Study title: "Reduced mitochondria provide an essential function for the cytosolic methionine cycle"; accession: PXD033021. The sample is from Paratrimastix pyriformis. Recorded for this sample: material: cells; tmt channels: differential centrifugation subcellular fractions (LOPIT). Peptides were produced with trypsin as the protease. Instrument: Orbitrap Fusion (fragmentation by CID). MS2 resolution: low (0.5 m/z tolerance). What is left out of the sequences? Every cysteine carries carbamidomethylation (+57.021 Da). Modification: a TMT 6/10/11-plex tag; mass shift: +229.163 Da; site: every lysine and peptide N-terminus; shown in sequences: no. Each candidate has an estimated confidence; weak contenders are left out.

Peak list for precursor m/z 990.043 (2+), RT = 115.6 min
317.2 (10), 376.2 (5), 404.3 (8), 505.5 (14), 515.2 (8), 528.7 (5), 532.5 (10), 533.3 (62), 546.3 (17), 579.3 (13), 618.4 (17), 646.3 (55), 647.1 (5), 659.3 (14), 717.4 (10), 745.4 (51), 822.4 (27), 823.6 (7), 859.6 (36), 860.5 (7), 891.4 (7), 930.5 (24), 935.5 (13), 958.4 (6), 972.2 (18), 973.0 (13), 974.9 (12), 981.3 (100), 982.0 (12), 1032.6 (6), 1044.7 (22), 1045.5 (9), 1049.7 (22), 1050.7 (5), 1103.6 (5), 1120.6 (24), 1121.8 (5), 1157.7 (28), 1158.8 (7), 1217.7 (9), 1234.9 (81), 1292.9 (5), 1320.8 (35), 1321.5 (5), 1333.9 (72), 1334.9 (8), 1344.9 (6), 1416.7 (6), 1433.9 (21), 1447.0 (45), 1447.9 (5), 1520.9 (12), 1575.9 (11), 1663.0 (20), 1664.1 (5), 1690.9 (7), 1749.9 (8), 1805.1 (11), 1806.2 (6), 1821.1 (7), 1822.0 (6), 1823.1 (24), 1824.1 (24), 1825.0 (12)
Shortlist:
1) SSEIVNANLYISGLNR (99%)
Modifications: only the fixed ones; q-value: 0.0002; Source protein: CRE-EXC-7 protein (PAPYR_4709, A0ABQ8UJL3); Organism: Paratrimastix pyriformis; Order not fixed by the main ion series: G13-L14
Labelled peaks:
981.3  prec-H2O^2+
1234.9  y11
1333.9  y12
533.3  b3
646.3  b4
745.4  b5
1447.0  y13
859.6  b6
1320.8  b10
1157.7  b9
822.4  y7
930.5  b7
1120.6  y10
1049.7  y9
1044.7  b8
1433.9  b11
1663.0  y15
546.3  y5
659.3  y6
505.5  a3
935.5  y8
1520.9  b12
982.0  prec-NH3^2+
1805.1  b15
1575.9  y14
317.2  b1
717.4  a5
1045.5  b8 13C
1217.7  y11-NH3
1334.9  y12 13C
404.3  b2
515.2  b3-H2O
1690.9  b14
860.5  b6 13C
1158.8  b9 13C
1032.6  y9-NH3
1806.2  b15 13C
1416.7  b11-NH3
1103.6  y10-NH3
1050.7  y9 13C
1447.9  y13 13C
647.1  b4 13C
1664.1  y15 13C
1121.8  y10 13C
1292.9  a10
376.2  a2